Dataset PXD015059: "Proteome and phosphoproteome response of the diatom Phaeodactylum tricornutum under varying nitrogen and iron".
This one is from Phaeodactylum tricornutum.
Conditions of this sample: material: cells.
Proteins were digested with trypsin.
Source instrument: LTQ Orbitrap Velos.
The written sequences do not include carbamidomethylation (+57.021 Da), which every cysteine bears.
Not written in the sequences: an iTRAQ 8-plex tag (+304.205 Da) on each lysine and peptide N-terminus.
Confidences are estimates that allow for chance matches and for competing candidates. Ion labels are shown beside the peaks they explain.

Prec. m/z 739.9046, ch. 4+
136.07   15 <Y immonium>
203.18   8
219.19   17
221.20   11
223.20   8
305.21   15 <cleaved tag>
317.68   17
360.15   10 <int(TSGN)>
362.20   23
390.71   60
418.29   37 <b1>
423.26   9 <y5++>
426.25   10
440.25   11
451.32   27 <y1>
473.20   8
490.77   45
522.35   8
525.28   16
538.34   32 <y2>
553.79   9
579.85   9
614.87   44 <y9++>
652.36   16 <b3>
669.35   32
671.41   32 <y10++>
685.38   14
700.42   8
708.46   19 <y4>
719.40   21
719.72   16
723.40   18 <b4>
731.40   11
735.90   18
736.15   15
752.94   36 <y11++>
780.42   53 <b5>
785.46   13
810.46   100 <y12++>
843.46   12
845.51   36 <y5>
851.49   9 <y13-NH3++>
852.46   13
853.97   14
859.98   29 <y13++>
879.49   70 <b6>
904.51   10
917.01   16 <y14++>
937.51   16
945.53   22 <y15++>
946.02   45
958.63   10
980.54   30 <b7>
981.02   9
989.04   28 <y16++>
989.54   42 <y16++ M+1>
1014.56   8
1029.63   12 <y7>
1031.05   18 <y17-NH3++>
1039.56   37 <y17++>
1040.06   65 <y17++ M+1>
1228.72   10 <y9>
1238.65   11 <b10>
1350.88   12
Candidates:
1) ISM(+15.99)AGVTSGNVDYIAQAIHAVSK - almost certain, 99%
Mods: oxidation on M3
Elemental formula: C115[13C]14H214N34[15N]2O40S
Precursor mass error: -1.9 ppm
Backbone bonds with an ion: 18 of 22
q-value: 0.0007
Protein match: Aspartate aminotransferase (PTTT1_LOCUS37466, A0A8J9X9Q8)
Position in protein: 307-329
Species: Phaeodactylum tricornutum
Observed mass: 2955.589 Da